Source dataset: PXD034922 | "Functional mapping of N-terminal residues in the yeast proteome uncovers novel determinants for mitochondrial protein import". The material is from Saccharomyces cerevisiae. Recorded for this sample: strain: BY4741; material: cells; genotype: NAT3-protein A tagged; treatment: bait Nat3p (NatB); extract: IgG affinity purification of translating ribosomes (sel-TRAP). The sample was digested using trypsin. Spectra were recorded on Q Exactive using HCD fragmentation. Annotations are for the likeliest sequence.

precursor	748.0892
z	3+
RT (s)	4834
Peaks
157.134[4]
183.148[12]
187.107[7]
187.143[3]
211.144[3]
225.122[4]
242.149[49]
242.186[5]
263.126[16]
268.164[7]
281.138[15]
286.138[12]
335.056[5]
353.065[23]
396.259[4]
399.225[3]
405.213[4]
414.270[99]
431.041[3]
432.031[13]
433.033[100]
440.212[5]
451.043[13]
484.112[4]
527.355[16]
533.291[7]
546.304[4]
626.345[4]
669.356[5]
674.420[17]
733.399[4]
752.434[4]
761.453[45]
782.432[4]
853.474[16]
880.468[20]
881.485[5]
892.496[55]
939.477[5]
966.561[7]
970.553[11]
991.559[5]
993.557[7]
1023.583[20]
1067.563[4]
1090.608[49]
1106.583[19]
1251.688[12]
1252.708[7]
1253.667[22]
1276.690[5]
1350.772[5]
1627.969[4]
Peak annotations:
ion	m/z
y4	414.27
y5	527.36
y6	674.42
y7	761.45
y8	892.50
y9	991.56
y10	1106.58
y12	1276.69
b8	752.43
b9	853.47
b10	966.56
b11	1023.58
b13	1251.69
b13²⁺	626.35
b14	1350.77
y2-H2O	242.19
y4-H2O	396.26
a2	157.13
int(PI-CO)	183.15
int(PI)	211.14
int(PIG)	268.16
int(GLD)	286.14
int(LGLD)	399.23
int(PIGGD)	440.21
Rank 1: ALKPIGGDTLGLDVMSFLPGLK (99%)
Chemical formula: C103H172N24O29S | Monoisotopic mass: 2241.2443 Da | Precursor error: +0.7 ppm | Bond coverage: 11 of 21 | Residues the ladder does not order: A1-D8, P19-K22